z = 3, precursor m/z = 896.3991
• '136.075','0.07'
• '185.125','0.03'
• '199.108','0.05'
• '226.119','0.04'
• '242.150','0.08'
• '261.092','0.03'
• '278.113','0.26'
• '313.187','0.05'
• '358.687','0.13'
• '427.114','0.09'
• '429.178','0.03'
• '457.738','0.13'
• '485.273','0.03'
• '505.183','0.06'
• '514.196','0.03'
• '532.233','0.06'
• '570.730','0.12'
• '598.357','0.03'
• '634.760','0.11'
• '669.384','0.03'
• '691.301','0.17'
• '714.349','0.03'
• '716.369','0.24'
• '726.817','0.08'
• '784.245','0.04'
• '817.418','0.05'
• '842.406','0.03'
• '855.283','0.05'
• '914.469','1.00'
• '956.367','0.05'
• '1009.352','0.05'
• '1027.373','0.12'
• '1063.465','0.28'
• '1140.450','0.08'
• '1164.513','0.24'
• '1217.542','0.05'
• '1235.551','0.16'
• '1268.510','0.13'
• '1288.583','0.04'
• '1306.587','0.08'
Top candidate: YNC(+45.99)PMEATAIQLAATC(+45.99)PTPSTQAGR
Match confidence: 0.99
Formula: C110H179N31O37S5 | Theoretical neutral mass: 2686.1682 Da | Precursor mass error: +2.7 ppm | Cleavages seen: 14 of 24 | Precursor neutral mass: 2686.175 Da
Matched peaks: y7 = 716.369, y7++ = 358.687, y8 = 817.418, y9 = 914.469, y9++ = 457.738, y10 = 1063.465, y10++ = 532.233, y11 = 1164.513, y12 = 1235.551, y13 = 1306.587, b2 = 278.113, b3 = 427.114, b6 = 784.245, b7 = 855.283, b9 = 1027.373, b10 = 1140.450, b11 = 1268.510, y12-H2O = 1217.542, y13-H2O = 1288.583, b9-H2O = 1009.352, int(PT) = 199.108, int(IQ) = 242.150, int(ME) = 261.092, int(AIQ) = 313.187, int(PMEA) = 429.178, imm(Y) = 136.075

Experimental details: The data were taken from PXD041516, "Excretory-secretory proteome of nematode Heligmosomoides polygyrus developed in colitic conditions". Taxon: Heligmosomoides polygyrus bakeri. Sample details: material: excretory-secretory products; time: L4 stage (6 days post infection). enzyme=trypsin. Run on LTQ Orbitrap Elite.